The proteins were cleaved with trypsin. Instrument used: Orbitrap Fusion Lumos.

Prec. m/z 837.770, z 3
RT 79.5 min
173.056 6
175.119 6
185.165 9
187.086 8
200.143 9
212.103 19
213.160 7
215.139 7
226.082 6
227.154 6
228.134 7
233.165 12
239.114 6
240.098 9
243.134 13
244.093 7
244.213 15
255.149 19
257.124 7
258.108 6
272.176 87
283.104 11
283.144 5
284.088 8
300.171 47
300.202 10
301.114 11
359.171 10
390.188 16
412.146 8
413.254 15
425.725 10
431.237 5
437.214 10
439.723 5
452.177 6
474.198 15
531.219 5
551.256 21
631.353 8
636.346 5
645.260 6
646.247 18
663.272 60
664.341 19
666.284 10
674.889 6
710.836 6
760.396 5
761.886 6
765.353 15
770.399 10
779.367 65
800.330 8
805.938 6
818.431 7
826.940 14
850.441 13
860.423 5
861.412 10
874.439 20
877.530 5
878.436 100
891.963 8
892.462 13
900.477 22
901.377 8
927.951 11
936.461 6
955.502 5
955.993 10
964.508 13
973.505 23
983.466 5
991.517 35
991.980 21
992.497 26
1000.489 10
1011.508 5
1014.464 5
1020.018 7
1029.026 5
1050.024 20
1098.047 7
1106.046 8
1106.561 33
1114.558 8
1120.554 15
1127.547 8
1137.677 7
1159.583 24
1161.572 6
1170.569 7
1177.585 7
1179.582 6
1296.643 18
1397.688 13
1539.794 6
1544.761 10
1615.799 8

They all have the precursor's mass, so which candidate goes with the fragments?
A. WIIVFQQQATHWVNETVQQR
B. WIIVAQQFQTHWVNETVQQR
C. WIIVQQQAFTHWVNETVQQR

(C)
Series b and y, matched ions: 15 for A, 15 for B and 17 for C.

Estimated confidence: secure, 99%
Annotated peaks: y1 = 175.12, a2 = 272.18, b2 = 300.17, b3 = 413.25, y3 = 431.24, y5 = 631.35, y6 = 760.40, y7 = 874.44, y15-17(2+) = 927.95, y15(2+) = 936.46, y8-18 = 955.50, y8 = 973.51, y16-17(2+) = 991.98, y16(2+) = 1000.49, y17(2+) = 1050.02, y18-17(2+) = 1098.05, y18(2+) = 1106.56, y9 = 1159.58, y10 = 1296.64, y11 = 1397.69, y12 = 1544.76, y13 = 1615.80